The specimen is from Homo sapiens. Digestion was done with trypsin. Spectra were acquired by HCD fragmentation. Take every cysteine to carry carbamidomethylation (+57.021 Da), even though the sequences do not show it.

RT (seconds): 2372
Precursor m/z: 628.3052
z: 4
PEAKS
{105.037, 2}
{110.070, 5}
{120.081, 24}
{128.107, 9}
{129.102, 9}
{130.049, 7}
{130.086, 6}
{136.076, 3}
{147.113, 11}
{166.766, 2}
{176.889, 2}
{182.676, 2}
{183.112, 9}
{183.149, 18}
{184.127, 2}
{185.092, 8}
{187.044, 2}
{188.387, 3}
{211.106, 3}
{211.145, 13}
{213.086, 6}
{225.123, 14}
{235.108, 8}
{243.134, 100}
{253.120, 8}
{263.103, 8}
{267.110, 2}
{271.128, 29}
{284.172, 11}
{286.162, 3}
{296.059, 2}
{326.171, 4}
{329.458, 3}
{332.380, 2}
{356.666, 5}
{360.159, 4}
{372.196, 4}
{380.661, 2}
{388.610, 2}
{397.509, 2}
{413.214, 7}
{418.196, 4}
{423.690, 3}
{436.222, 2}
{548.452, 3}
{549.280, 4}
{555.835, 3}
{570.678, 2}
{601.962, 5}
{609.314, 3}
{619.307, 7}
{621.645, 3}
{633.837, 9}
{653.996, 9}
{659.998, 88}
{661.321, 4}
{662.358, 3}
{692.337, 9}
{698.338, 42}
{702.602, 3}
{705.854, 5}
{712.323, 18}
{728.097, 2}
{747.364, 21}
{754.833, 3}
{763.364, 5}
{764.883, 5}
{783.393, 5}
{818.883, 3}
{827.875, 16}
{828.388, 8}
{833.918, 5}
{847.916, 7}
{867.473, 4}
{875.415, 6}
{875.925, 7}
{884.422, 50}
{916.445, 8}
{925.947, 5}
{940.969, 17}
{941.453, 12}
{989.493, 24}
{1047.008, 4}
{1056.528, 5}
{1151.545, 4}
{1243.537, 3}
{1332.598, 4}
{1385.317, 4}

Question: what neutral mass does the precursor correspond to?
2509.192 Da, obtained as 4 × (m/z − 1.00728).

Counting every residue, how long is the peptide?
21 residues.

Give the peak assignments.
mz,ion
147.113,y1+ +K
284.172,y2+ +H
413.214,y3+ +E
712.323,y6+ +PSD
356.666,y6++
705.854,y12++
763.364,y13++ +D
827.875,y14++ +E
884.422,y15++ +I
940.969,y16++ +I
989.493,y17++ +P
659.998,y17+++
1047.008,y18++ +D
698.338,y18+++
747.364,y19+++ +F
271.128,b2+ +(+42.01)-DL
418.196,b3+ +F
129.102,y1-H2O+
130.086,y1-NH3+
818.883,y14-H2O++
875.415,y15-H2O++
253.120,b2-H2O+
130.049,a1+
243.134,a2+
183.149,internal PI-CO
185.092,internal PS
211.145,internal PI
213.086,internal DP
235.108,internal FD-CO
263.103,internal FD
267.110,internal EH
326.171,internal DPI
110.070,immonium H
120.081,immonium F
136.076,immonium Y

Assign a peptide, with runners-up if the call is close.
#1 (+42.01)-DLFDPIIEDRHGGYKPSDEHK, 99%

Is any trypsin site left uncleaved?
1 altogether: after R10.

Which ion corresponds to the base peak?
The identity of the m/z 243.134 peak is a2+: the first 2 residues (DL), charge 1+, minus CO.